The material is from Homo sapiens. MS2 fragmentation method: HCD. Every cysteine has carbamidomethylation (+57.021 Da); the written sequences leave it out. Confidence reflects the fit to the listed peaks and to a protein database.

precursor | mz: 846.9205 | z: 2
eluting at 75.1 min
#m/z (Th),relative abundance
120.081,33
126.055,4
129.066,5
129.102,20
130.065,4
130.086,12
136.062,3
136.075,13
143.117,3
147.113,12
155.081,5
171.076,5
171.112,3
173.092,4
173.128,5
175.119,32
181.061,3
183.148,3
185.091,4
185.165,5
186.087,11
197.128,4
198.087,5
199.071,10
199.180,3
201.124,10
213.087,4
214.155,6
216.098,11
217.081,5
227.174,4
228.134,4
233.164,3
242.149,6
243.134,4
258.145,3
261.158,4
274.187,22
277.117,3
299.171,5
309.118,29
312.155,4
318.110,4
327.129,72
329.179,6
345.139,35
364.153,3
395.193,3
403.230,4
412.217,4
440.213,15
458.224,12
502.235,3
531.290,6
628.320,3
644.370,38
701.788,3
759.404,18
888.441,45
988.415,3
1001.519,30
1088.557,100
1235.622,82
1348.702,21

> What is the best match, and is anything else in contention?
ESQLFSIEDIQEVR
Reliability: 0.99
Competing matches: none close

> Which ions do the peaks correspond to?
m/z 120.081: imm F
m/z 173.128: internal SI-28
m/z 175.119: y1
m/z 198.087: internal SQ-18
m/z 199.071: b2-18
m/z 201.124: internal SI
m/z 214.155: internal QL-28
m/z 216.098: internal SQ
m/z 217.081: b2
m/z 233.164: internal LF-28
m/z 242.149: internal QL
m/z 243.134: internal IE
m/z 261.158: internal LF
m/z 274.187: y2
m/z 327.129: b3-18
m/z 329.179: internal SQL
m/z 345.139: b3
m/z 403.230: y3
m/z 440.213: b4-18
m/z 458.224: b4
m/z 531.290: y4
m/z 644.370: y5
m/z 759.404: y6
m/z 888.441: y7
m/z 1001.519: y8
m/z 1088.557: y9
m/z 1235.622: y10
m/z 1348.702: y11

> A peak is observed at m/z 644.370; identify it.
m/z 644.370, ion y5, the last 5 residues (IQEVR), charge 1+.

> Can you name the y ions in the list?
y1, y2, y3, y4, y5, y6, y7, y8, y9, y10 and y11.

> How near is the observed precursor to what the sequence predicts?
The calculated m/z equals 846.9256; accordingly, the error equals -6.0 ppm.

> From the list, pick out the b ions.
b2, b3 and b4.